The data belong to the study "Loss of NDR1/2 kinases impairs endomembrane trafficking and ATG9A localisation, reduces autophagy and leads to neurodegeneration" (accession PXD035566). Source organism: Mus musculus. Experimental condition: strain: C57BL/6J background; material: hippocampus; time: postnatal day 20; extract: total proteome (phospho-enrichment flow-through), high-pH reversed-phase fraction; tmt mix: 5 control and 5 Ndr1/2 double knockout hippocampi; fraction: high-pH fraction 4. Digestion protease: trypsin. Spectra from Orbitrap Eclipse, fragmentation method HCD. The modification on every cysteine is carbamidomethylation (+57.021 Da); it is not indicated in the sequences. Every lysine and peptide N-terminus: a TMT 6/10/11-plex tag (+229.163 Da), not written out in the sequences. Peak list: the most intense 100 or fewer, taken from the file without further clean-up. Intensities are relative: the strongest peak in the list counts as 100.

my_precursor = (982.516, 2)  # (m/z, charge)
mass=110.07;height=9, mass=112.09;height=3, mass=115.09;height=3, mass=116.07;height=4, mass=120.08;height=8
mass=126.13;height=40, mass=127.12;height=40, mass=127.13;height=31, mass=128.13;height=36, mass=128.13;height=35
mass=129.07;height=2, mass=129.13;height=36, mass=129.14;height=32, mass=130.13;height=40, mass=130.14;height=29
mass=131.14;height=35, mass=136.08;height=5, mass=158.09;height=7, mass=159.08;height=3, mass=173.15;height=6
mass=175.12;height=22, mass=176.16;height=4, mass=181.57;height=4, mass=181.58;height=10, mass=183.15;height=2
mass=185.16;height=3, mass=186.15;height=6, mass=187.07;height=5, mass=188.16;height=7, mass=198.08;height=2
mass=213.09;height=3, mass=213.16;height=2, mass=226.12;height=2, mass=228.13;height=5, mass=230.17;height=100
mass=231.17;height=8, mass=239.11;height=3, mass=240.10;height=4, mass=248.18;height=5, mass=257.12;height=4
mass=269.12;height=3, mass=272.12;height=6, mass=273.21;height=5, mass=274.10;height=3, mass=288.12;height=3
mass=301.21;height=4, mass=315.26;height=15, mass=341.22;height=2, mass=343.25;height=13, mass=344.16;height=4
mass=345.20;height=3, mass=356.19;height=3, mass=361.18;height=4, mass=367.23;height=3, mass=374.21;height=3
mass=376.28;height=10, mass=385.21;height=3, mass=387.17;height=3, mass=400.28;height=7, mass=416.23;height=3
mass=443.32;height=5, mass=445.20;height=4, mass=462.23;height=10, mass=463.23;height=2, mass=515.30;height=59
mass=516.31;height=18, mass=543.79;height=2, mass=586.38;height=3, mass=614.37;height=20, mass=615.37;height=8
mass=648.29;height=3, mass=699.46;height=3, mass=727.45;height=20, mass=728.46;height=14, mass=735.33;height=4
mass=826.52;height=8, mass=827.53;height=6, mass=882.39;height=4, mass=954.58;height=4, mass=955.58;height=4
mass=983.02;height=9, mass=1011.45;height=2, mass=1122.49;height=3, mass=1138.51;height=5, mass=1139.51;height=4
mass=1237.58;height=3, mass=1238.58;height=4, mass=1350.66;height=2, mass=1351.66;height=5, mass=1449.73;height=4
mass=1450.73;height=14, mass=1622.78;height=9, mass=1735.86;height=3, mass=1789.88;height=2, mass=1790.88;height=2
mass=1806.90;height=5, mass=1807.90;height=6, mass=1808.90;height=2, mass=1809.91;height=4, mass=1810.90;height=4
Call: IGDVLVQQFSGETGER, 99%
Mods: only the fixed ones; Molecular formula: C82[13C]4H139N22[15N]O29; Calculated monoisotopic mass: 1963.0214 Da; Share of listed intensity explained: 78%; Backbone bonds with an ion: 13 of 15; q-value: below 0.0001; Measured neutral mass: 1963.017 Da; Order taken from the database: G11-E12, G14-E15
Ion assignments:
- 112.09: imm R-17
- 120.08: imm F
- 126.13: tag reporter
- 127.12: tag reporter
- 127.13: tag reporter
- 128.13: tag reporter
- 128.13: tag reporter
- 129.13: tag reporter
- 129.14: tag reporter
- 130.13: tag reporter
- 130.14: tag reporter
- 131.14: tag reporter
- 158.09: y(1)-17
- 175.12: y(1)
- 230.17: tag ion
- 231.17: tag ion isotope
- 272.12: GDV internal
- 274.10: SGE internal
- 288.12: GET internal
- 315.26: a(1)
- 341.22: LVQ internal
- 343.25: b(1)
- 344.16: y(3)-17
- 356.19: VQQ internal
- 361.18: y(3)
- 385.21: GDVL internal
- 400.28: b(2)
- 445.20: y(4)-17
- 462.23: y(4)
- 463.23: y(4) isotope
- 515.30: b(3)
- 516.31: b(3) isotope
- 586.38: a(4)
- 614.37: b(4)
- 615.37: b(4) isotope
- 648.29: y(6)
- 699.46: a(5)
- 727.45: b(5)
- 728.46: b(5) isotope
- 735.33: y(7)
- 826.52: b(6)
- 827.53: b(6) isotope
- 882.39: y(8)
- 954.58: b(7)
- 955.58: b(7) isotope
- 1138.51: y(10)
- 1139.51: y(10) isotope
- 1237.58: y(11)
- 1238.58: y(11) isotope
- 1350.66: y(12)
- 1449.73: y(13)